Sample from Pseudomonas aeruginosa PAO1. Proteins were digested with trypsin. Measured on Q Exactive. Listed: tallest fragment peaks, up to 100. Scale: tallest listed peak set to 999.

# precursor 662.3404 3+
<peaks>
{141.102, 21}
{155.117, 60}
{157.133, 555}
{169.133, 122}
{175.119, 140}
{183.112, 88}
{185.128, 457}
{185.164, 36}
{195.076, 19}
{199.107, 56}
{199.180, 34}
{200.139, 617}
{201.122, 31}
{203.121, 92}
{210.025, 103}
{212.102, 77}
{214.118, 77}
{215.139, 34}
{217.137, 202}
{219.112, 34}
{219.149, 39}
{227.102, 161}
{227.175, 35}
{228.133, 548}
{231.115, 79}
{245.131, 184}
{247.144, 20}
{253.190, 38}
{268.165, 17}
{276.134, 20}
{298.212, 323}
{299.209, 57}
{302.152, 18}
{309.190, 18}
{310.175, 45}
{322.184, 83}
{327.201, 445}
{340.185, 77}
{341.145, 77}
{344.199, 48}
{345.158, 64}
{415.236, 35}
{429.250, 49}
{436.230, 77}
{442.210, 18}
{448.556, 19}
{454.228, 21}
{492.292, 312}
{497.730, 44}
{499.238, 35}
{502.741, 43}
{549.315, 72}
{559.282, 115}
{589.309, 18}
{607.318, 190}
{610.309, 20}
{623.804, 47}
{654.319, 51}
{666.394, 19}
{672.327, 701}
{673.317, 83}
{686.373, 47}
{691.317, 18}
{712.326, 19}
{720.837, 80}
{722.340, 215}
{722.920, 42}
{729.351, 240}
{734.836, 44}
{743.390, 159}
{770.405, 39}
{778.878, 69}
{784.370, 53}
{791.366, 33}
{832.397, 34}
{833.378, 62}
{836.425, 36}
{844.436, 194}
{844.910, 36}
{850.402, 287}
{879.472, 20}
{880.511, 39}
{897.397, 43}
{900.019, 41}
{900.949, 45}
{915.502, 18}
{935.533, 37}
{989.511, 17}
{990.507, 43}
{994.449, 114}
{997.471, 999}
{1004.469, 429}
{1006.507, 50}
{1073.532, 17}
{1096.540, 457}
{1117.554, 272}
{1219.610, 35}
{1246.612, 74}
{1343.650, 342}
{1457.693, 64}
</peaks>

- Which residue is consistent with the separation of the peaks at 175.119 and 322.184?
  Difference 147.065, in line with phenylalanine (F) (residue mass 147.068).

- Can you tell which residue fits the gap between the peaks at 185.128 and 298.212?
  The match is leucine or isoleucine (L/I): gap 113.084, residue mass 113.084.

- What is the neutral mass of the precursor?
  In daltons, 1983.999, from (m/z − 1.00728) × 3.

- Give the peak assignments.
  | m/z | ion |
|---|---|
| 157.13 | a2 |
| 175.12 | y1 |
| 185.13 | b2 |
| 298.21 | b3 |
| 322.18 | y2 |
| 340.19 | internal PEI |
| 341.15 | internal NPE |
| 344.20 | internal LMV |
| 345.16 | internal MVN |
| 429.25 | b4 |
| 436.23 | y3 |
| 442.21 | internal MVNP |
| 454.23 | internal NPEI |
| 502.74 | y8^2 |
| 549.32 | y4 |
| 559.28 | y9^2 |
| 623.80 | y10^2 |
| 672.33 | y11^2 |
| 686.37 | y5 |
| 720.84 | y12-NH3^2 |
| 729.35 | y12^2 |
| 743.39 | y6 |
| 778.88 | y13^2 |
| 844.44 | y7 |
| 900.95 | y15^2 |
| 1004.47 | y8 |
| 1117.55 | y9 |
| 1246.61 | y10 |
| 1343.65 | y11 |
| 1457.69 | y12 |

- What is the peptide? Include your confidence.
  AILMVNPEIC[Carbamidomethyl]TGHLNFR [0.99]

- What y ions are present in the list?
  y1, y2, y3, y4, y5, y6, y7, y8, y9, y10, y11, y12, y13 and y15.

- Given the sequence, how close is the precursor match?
  The theoretical value, m/z 662.3414, yields a relative error of -1.5 ppm.